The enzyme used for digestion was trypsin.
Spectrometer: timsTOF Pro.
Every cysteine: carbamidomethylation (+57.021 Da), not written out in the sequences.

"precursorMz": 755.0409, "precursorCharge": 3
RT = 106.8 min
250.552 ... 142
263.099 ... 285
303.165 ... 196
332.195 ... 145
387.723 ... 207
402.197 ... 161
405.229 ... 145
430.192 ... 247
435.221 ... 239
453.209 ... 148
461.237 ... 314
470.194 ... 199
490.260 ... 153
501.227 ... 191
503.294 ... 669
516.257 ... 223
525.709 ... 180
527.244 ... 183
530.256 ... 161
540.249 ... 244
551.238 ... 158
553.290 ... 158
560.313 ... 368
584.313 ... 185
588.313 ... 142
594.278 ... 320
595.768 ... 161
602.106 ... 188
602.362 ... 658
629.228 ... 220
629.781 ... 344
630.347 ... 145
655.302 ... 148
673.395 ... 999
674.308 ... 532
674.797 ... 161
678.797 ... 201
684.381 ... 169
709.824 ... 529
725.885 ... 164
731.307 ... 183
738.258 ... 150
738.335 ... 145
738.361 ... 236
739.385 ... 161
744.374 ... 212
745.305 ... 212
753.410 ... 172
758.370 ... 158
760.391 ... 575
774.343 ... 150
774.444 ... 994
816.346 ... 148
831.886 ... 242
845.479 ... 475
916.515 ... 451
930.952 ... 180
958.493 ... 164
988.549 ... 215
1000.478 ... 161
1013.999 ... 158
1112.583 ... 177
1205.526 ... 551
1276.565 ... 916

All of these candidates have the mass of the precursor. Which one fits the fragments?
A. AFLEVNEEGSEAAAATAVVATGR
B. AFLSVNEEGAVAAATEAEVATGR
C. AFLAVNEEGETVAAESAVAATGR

Option A, AFLEVNEEGSEAAAATAVVATGR. Number of matched b and y ions: 11 for A, 2 for B and 2 for C.

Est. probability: 99%
Fragment annotation:
332.195	b3
387.723	y8^2
461.237	b4
503.294	y5
602.362	y6
673.395	y7
774.444	y8
845.479	y9
916.515	y10
1013.999	y21-H2O^2
1205.526	b11
1276.565	b12